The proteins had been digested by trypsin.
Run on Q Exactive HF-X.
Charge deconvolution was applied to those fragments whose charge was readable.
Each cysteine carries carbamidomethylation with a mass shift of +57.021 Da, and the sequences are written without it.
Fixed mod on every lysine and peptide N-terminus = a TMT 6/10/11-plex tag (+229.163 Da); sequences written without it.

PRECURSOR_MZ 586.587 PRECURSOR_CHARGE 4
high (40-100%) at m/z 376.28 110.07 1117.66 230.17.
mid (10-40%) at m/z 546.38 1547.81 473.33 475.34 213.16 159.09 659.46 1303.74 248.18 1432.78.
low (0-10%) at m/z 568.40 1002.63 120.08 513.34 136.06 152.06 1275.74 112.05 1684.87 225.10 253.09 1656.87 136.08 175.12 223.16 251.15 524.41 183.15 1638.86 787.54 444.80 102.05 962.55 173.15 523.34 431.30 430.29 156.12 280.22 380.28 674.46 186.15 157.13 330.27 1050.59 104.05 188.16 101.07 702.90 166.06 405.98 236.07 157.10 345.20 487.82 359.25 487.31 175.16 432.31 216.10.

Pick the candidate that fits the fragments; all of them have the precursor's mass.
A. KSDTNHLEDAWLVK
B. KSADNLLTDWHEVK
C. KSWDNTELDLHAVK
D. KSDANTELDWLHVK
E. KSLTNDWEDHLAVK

Option E.

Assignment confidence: 99%
Fragment ions:
  376.28 y1
  475.34 y2
  546.38 y3
  659.46 y4
  674.46 b2
  787.54 b3
  444.80 b4++
  1002.63 b5
  1117.66 b6
  1303.74 b7
  1432.78 b8
  1547.81 b9
  1684.87 b10
  359.25 y1-NH3
  1275.74 a7
  1656.87 a10
  216.10 internal TN
  223.16 internal HL-CO
  225.10 internal DH-CO
  251.15 internal HL
  253.09 internal DH
  102.05 imm(E)
  110.07 imm(H)
  159.09 imm(W)
  230.17 cleaved tag